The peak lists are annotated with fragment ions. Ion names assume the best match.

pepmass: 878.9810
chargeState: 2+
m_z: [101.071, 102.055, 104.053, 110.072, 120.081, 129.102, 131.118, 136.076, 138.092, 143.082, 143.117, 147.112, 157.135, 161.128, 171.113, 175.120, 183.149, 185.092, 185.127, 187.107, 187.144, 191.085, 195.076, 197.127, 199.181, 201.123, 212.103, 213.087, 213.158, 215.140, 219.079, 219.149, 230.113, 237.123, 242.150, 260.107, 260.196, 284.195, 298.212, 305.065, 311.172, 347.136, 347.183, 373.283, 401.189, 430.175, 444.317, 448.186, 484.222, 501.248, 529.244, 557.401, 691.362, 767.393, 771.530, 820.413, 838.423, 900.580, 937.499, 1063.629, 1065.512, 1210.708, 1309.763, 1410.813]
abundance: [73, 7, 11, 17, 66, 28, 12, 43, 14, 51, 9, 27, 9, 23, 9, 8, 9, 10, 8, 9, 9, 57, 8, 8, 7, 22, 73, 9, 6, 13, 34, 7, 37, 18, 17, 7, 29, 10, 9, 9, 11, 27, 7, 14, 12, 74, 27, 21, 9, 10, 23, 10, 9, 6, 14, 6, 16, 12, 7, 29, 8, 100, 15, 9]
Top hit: unidentified
Neutral mass: 1755.947 Da

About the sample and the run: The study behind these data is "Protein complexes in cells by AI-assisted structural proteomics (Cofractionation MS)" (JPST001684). Source organism: Bacillus subtilis subsp. subtilis str. 168. Sample details: strain: 168. Protease for the digest: trypsin. Instrument | Q Exactive.